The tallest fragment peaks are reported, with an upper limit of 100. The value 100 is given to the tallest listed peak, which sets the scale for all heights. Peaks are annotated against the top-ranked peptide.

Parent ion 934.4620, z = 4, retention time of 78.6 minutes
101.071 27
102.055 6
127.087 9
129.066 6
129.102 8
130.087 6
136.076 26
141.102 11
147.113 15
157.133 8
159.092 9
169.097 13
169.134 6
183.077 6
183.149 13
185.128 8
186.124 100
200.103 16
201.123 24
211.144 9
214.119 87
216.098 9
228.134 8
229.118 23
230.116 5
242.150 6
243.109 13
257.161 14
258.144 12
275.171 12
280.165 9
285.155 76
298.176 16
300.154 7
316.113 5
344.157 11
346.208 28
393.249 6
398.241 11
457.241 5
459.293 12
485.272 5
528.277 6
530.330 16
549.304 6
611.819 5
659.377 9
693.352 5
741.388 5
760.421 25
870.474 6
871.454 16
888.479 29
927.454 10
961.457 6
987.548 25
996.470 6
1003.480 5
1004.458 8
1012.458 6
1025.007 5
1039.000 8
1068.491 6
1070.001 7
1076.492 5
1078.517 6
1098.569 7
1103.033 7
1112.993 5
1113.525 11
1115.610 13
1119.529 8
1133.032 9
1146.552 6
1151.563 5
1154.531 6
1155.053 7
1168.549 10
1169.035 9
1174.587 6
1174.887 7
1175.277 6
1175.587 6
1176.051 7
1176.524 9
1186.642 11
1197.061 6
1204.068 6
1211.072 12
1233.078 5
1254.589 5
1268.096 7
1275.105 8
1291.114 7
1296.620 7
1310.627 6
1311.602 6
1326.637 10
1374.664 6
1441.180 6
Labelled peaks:
ion	m/z
Q immonium	101.071
E immonium	102.055
y1-H2O	129.102
y1-NH3	130.087
y1	147.113
internal AL-CO	157.133
internal AL	185.128
a2	186.124
internal QA	200.103
internal LS	201.123
b2	214.119
internal SQ	216.098
internal VQ	228.134
internal QL	242.150
a3	257.161
y2-NH3	258.144
y2	275.171
b3	285.155
internal SQQ	344.157
y3	346.208
b4	398.241
internal LSQQ	457.241
y4	459.293
b5	485.272
y5	530.330
y10-H2O++	549.304
y6	659.377
b7	741.388
y7	760.421
y8-H2O	870.474
y8-NH3	871.454
y8	888.479
y18-H2O++	961.457
y9	987.548
y20++	1070.001
y10-NH3	1098.569
y10	1115.610
y21++	1119.529
y22-NH3++	1146.552
y22++	1155.053
y11	1186.642
y25++	1291.114
y26++	1326.637
y28++	1441.180
Sequence: NVALSQQLTQAANSAVQATAAQSEQAQVQTEALAQK with a calcium ion in place of two protons (+37.947 Da); the site is not settled 0.90
Taxon: Drosophila melanogaster

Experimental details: Species sampled: Drosophila melanogaster. Digestion was done with trypsin. For these measurements the instrument was Q Exactive and fragmentation was done by HCD.